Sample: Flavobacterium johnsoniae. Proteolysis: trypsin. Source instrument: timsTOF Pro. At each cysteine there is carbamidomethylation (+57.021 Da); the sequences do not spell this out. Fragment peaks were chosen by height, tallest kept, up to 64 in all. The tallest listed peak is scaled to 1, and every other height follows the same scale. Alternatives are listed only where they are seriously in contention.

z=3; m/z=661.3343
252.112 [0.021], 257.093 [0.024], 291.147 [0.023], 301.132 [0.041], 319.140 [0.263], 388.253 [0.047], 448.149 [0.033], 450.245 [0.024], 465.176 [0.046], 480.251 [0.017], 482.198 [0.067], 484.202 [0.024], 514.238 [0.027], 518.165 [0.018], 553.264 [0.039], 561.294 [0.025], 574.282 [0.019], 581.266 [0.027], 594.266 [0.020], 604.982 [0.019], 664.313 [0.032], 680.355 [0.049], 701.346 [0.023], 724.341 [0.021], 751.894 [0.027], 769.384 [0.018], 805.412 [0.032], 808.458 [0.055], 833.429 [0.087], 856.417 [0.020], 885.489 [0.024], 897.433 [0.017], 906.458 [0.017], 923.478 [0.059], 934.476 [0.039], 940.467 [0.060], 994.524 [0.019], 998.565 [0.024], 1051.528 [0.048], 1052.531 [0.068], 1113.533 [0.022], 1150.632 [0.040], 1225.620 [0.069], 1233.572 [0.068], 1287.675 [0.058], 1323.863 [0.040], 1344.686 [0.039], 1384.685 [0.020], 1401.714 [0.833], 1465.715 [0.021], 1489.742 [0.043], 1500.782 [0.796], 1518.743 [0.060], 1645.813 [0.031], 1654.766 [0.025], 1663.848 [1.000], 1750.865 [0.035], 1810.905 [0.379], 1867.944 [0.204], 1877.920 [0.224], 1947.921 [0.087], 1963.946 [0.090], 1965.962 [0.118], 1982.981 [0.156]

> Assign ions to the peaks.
[(388.253, "y_3 +LQK"), (680.355, "y_5 +YE"), (808.458, "y_6 +K"), (923.478, "y_7 +D"), (994.524, "y_8 +A"), (1051.528, "y_9 +G"), (1150.632, "y_10 +V"), (1287.675, "y_11 +H"), (1344.686, "y_12 +G"), (1401.714, "y_13 +G"), (701.346, "y_13^2"), (1500.782, "y_14 +V"), (1663.848, "y_15 +Y"), (1810.905, "y_16 +F"), (1867.944, "y_17 +G"), (934.476, "y_17^2"), (319.140, "b_3 +NGF"), (482.198, "b_4 +Y"), (581.266, "b_5 +V"), (1465.715, "b_14"), (906.458, "y_7-NH3"), (1384.685, "y_13-NH3"), (1645.813, "y_15-H2O"), (897.433, "y_16-NH3^2"), (301.132, "b_3-H2O"), (465.176, "b_4-NH3"), (724.341, "b_14-H2O^2"), (291.147, "a_3")]

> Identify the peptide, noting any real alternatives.
1) NGFYVGGHVGADKYELQK (high, 99%)